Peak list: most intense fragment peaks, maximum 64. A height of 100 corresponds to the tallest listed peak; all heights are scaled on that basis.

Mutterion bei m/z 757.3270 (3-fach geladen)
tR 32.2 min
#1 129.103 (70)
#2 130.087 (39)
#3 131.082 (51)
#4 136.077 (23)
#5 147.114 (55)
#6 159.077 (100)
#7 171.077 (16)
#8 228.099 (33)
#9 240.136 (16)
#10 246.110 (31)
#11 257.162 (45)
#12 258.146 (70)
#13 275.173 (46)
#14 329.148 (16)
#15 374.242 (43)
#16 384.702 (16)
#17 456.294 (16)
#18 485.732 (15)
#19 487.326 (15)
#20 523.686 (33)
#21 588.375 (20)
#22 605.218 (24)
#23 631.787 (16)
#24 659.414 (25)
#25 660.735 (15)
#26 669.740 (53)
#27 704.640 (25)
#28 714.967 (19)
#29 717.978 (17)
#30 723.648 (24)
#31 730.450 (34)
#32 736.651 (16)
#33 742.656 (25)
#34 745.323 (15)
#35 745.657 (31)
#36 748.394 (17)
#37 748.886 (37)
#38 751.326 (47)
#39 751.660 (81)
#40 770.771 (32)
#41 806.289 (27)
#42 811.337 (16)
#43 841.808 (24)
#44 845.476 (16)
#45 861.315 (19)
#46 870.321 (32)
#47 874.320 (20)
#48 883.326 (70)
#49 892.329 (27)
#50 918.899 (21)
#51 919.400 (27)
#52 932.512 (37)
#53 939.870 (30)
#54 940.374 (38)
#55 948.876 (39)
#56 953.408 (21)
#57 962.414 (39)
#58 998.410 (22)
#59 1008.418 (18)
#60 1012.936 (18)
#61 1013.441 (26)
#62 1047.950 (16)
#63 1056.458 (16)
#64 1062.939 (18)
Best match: TGSTSSKEDDYESDAATIVQK, carrying a potassium ion in place of a proton (+37.956 Da) at an undetermined site
P(correct): 90%
Peak identities: 129.103 = y1-H2O+; 130.087 = y1-NH3+; 131.082 = a2+; 136.077 = Y immonium; 147.114 = y1+; 159.077 = b2+; 228.099 = b3-H2O+; 246.110 = b3+; 257.162 = y2-H2O+; 258.146 = y2-NH3+; 275.173 = y2+; 329.148 = b4-H2O+; 374.242 = y3+; 487.326 = y4+; 523.686 = b10++; 588.375 = y5+; 605.218 = b11++; 659.414 = y6+; 660.735 = b12-H2O++; 669.740 = b12++; 704.640 = y19+++; 723.648 = y20+++; 730.450 = y7+; 751.326 = precursor-H2O+++; 751.660 = precursor-NH3+++; 770.771 = b14++; 806.289 = b15++; 811.337 = y14++; 841.808 = b16++; 845.476 = y8+; 883.326 = b17-H2O++; 892.329 = b17++; 918.899 = y16++; 919.400 = y16++ isotope; 932.512 = y9+; 939.870 = b18-H2O++; 940.374 = b18-NH3++; 948.876 = b18++; 953.408 = y17-H2O++; 962.414 = y17++; 998.410 = b19++; 1012.936 = y18++; 1013.441 = y18++ isotope; 1047.950 = y19-NH3++; 1056.458 = y19++

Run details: enzyme=trypsin. Peptides were fragmented with HCD and the spectra were recorded on Orbitrap Exploris 480.